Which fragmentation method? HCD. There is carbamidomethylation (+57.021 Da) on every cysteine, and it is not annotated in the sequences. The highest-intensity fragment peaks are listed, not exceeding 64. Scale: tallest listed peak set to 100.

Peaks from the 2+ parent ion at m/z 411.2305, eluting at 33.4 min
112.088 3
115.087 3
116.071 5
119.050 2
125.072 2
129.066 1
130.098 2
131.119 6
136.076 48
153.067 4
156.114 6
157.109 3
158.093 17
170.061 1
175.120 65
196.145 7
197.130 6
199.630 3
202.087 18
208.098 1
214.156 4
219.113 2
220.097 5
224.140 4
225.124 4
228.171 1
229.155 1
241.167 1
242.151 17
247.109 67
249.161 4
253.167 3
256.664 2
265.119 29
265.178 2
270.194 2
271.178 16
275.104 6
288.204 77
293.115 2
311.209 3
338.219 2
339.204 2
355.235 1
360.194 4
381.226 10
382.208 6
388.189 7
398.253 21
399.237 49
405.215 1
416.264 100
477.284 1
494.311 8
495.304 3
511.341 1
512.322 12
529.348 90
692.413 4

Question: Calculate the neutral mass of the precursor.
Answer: Take the m/z, subtract 1.00728, multiply what remains by 2, and you get 820.446 Da.

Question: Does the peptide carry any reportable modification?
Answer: No, none to report.

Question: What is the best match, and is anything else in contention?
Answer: EYLQIR
How sure: firm, 98%
Not ruled out: n/a

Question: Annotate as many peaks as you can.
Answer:
- 112.09: imm. R-NH3
- 136.08: imm. Y
- 157.11: y1-H2O
- 158.09: y1-NH3
- 175.12: y1
- 214.16: int. LQ-CO
- 242.15: int. LQ
- 256.66: y4-NH3++
- 265.12: a2
- 265.18: y4++
- 270.19: y2-H2O
- 271.18: y2-NH3
- 275.10: b2-H2O
- 288.20: y2
- 293.12: b2
- 355.24: int. LQI
- 388.19: b3-H2O
- 398.25: y3-H2O
- 399.24: y3-NH3
- 405.22: int. YLQ
- 416.26: y3
- 511.34: y4-H2O
- 512.32: y4-NH3
- 529.35: y4
- 692.41: y5

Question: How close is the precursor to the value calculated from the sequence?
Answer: The calculated m/z is 411.2294, so the error is +2.6 ppm.